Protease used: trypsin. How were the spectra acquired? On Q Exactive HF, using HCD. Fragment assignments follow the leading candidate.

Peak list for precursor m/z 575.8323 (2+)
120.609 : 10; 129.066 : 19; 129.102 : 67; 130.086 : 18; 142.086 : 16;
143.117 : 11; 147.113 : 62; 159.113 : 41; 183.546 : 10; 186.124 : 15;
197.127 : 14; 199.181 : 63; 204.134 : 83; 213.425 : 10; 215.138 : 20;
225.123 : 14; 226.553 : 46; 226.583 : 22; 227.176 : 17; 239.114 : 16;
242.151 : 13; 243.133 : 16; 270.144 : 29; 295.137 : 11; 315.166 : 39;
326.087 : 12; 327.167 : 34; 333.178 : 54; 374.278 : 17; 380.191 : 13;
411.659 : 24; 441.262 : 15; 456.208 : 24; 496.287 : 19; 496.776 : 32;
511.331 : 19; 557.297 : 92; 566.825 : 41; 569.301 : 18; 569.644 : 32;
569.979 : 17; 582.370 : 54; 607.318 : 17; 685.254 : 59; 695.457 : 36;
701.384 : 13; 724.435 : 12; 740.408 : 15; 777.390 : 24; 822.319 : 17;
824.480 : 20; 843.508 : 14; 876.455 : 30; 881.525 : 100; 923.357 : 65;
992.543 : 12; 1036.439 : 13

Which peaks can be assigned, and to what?
147.11: y1
374.28: y3
511.33: y4
582.37: y5
695.46: y6
881.53: y8
441.26: y8^2
142.09: b1
270.14: b2
327.17: b3
456.21: b4
569.30: b5
777.39: b7
876.46: b8
129.10: y1-H2O
130.09: y1-NH3
992.54: y9-NH3
496.29: y9-H2O^2
496.78: y9-NH3^2
380.19: b7-H2O^2
242.15: a2
566.83: precursor-H2O^2

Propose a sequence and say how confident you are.
1. [Formyl]-LQGEIAHVKK, highly likely

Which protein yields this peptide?
Keratin, type II cytoskeletal 2 epidermal (KRT2, P35908), residues 406 to 415.